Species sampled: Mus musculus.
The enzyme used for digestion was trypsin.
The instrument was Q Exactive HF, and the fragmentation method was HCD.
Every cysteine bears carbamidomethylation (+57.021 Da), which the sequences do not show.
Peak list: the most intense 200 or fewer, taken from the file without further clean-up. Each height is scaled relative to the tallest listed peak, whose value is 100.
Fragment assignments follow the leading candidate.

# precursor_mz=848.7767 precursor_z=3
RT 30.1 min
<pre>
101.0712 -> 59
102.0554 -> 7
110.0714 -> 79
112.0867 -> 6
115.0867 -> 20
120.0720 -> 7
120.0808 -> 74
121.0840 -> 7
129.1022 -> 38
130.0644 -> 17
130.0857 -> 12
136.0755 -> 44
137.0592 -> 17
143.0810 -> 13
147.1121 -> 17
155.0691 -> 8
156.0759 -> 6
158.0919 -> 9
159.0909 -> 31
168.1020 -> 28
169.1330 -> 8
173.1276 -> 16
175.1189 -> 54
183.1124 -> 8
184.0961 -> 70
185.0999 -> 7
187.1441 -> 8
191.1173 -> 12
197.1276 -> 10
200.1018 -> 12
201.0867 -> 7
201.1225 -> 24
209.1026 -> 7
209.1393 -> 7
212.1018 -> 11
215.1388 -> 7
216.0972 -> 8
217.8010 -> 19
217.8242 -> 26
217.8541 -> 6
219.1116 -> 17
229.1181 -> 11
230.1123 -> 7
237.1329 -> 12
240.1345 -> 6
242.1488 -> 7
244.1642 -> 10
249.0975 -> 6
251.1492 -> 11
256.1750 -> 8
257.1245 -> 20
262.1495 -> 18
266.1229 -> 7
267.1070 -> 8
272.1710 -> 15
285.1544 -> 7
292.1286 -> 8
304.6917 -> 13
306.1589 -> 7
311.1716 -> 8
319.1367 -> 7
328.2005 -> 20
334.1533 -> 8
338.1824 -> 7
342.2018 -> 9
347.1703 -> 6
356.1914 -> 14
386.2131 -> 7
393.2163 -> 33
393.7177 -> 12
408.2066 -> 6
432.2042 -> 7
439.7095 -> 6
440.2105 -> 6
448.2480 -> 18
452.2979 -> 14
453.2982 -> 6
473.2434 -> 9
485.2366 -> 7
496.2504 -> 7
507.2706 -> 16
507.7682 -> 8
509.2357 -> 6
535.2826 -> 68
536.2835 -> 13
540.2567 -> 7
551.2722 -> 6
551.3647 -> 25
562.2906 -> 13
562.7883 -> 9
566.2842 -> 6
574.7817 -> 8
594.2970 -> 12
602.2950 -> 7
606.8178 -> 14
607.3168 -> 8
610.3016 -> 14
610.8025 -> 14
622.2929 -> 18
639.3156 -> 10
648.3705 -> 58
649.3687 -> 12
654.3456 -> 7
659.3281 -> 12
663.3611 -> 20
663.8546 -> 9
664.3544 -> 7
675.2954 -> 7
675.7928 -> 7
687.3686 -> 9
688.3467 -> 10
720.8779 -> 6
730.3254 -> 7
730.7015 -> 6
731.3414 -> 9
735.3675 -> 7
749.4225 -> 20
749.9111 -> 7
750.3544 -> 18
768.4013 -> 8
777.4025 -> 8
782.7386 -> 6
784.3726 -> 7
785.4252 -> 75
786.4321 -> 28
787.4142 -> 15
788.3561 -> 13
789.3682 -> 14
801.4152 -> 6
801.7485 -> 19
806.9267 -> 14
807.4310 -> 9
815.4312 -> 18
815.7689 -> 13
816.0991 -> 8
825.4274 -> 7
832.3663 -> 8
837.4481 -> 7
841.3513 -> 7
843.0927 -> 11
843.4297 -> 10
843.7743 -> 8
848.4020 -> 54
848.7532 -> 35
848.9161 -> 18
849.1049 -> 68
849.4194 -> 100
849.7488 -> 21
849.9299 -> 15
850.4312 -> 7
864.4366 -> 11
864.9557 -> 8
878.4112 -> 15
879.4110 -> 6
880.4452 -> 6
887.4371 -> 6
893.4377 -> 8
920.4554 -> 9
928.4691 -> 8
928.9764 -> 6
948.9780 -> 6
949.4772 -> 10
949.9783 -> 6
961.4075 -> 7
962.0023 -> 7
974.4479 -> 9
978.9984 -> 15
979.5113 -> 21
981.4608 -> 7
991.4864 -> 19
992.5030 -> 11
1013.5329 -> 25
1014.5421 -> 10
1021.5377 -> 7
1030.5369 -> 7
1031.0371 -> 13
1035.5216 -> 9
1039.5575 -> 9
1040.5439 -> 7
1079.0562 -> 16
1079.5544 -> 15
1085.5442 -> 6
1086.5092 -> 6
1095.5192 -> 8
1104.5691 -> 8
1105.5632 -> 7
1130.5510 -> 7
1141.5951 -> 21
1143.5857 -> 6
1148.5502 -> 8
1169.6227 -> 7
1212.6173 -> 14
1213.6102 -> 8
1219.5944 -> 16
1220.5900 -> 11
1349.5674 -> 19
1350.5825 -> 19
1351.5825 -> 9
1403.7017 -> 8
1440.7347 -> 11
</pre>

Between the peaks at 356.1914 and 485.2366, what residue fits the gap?
Observed difference: 129.0452. Matching residue: glutamate (E). Residue mass: 129.0426.

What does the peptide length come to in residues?
23 amino acid residues.

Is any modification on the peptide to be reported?
Yes; succinylation on K16.

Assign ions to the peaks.
  175.12 y1
  262.15 y2
  448.25 y4
  535.28 y5
  648.37 y6
  785.43 y7
  393.22 y7++
  1013.53 y8
  507.27 y8++
  1141.60 y9
  1212.62 y10
  606.82 y10++
  663.36 y11++
  1440.73 y12
  720.88 y12++
  777.40 y13++
  962.00 y16++
  1030.54 y17++
  801.42 y21+++
  143.08 b2
  200.10 b3
  257.12 b4
  356.19 b5
  485.24 b6
  622.29 b7
  750.35 b8
  878.41 b9
  439.71 b9++
  991.49 b10
  496.25 b10++
  1104.57 b11
  1219.59 b12
  610.30 b12++
  1403.70 b14
  880.45 b16++
  948.98 b17++
  158.09 y1-NH3
  768.40 y7-NH3
  562.29 y9-H2O++
  654.35 y11-H2O++
  1021.54 y17-H2O++
  338.18 b5-H2O
  115.09 a2
  594.30 a7
  843.09 parent-NH3+++
  285.15 internal AGGV
  342.20 internal LLD
  607.32 internal QK[+100.0160]HL
  101.07 imm. Q
  102.06 imm. E
  110.07 imm. H
  112.09 imm. R-NH3
  393.72 y7++ 13C
  440.21 b9++ 13C
  507.77 y8++ 13C
  536.28 y5 13C
  562.79 y9-H2O++ 13C
  610.80 b12++ 13C
  649.37 y6 13C
  786.43 y7 13C
  843.43 parent-NH3+++ 13C
  879.41 b9 13C
  949.48 b17++ 13C
  949.98 b17++ 13C2
  1014.54 y8 13C
  1031.04 y17++ 13C
  1105.56 b11 13C
  1213.61 y10 13C
  1220.59 b12 13C

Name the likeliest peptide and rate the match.
AAGGVEHQQLLDLAQK[+100.0160]HLSSVSR (highly likely)